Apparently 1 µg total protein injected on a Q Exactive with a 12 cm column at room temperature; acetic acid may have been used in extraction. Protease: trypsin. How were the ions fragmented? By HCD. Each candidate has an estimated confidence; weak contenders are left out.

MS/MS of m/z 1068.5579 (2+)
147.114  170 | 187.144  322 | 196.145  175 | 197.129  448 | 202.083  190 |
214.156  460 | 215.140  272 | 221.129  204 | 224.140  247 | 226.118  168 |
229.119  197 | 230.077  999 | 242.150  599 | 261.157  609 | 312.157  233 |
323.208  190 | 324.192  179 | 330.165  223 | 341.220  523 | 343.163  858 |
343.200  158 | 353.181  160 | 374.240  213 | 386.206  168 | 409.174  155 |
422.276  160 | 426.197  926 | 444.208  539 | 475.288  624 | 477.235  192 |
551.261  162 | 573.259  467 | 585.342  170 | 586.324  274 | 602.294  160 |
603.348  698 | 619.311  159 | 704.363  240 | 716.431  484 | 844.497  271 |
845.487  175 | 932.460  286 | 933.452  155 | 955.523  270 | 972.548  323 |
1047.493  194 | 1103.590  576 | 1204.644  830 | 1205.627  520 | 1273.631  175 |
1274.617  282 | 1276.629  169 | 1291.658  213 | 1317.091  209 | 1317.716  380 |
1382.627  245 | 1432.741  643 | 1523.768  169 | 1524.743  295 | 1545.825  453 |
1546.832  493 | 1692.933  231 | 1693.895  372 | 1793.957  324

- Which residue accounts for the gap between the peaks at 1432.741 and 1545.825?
  The match is leucine or isoleucine (L/I): gap 113.084, residue mass 113.084.

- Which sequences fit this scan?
  1. NDLTFLDLTMQQIQTLNK (prob. 0.99)

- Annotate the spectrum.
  {"y1": 147.114, "int LT-CO": 187.144, "int LT-H2O": 197.129, "a2": 202.083, "int QI-CO": 214.156, "int LT": 215.140, "int DL": 229.119, "b2": 230.077, "int QI": 242.150, "y2": 261.157, "int DLT-H2O": 312.157, "int DLT": 330.165, "b3": 343.163, "int IQT": 343.200, "y3": 374.240, "b4-H2O": 426.197, "b4": 444.208, "y4": 475.288, "int DLTF": 477.235, "b5-H2O": 573.259, "y5-H2O": 585.342, "y5-NH3": 586.324, "y5": 603.348, "b6": 704.363, "y6": 716.431, "y7": 844.497, "b8": 932.460, "y8-NH3": 955.523, "y8": 972.548, "y9": 1103.590, "y10": 1204.644, "b11-H2O": 1274.617, "y11": 1317.716, "y12": 1432.741, "y13": 1545.825, "y13 iso1": 1546.832, "y15": 1793.957}

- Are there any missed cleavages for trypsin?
  Missed sites: 0.

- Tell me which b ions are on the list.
  b2, b3, b4, b6 and b8.

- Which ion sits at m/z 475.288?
  The ion y4 accounts for m/z 475.288: the last 4 residues (TLNK), charge 1+.

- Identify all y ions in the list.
  y1, y2, y3, y4, y5, y6, y7, y8, y9, y10, y11, y12, y13 and y15.